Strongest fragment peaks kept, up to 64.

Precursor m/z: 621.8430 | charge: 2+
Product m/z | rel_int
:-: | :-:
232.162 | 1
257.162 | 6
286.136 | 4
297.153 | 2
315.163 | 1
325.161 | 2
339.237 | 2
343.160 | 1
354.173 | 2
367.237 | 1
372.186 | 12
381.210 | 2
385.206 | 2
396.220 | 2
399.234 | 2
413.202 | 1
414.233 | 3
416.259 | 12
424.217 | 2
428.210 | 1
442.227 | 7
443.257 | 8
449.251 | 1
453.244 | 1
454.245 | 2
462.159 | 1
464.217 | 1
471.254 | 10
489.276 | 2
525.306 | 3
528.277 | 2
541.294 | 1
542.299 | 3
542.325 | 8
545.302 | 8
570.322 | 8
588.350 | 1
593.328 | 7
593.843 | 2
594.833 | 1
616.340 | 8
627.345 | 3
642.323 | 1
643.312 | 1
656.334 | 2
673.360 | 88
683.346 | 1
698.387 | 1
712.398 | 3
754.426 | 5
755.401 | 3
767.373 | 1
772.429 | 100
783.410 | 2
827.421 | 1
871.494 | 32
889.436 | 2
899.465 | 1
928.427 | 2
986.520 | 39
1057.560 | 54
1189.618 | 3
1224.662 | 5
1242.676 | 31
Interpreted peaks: [(416.259, "y4"), (545.302, "y5"), (616.340, "y6"), (673.360, "y7"), (772.429, "y8"), (871.494, "y9"), (986.520, "y10"), (1057.560, "y11"), (593.328, "y12²⁺"), (257.162, "b3"), (372.186, "b4"), (471.254, "b5"), (570.322, "b6"), (627.345, "b7"), (698.387, "b8"), (827.421, "b9"), (399.234, "y4-NH3"), (528.277, "y5-NH3"), (656.334, "y7-NH3"), (754.426, "y8-H2O"), (755.401, "y8-NH3"), (354.173, "b4-H2O"), (453.244, "b5-H2O"), (443.257, "a5"), (542.325, "a6"), (1242.676, "precursor"), (315.163, "int(KAD)"), (385.206, "int(ADVV)"), (414.233, "int(KADV)")]
Proposed sequence: GKADVVGAEALGR
Estimated confidence: firm, 99%
Modified residues: none
Elemental formula: C52H91N17O18
Calculated monoisotopic mass: 1241.6728 Da
Cleavages seen: 9 of 12
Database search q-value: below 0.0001
Precursor neutral mass: 1241.671 Da
Order not fixed by the main ion series: A10-R13

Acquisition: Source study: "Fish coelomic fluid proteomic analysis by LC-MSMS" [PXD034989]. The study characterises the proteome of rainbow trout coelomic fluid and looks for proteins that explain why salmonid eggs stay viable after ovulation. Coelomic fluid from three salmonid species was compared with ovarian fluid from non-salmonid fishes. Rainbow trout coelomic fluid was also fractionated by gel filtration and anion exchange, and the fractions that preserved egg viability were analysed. Enzyme used for proteolysis: trypsin. Measured on timsTOF Pro.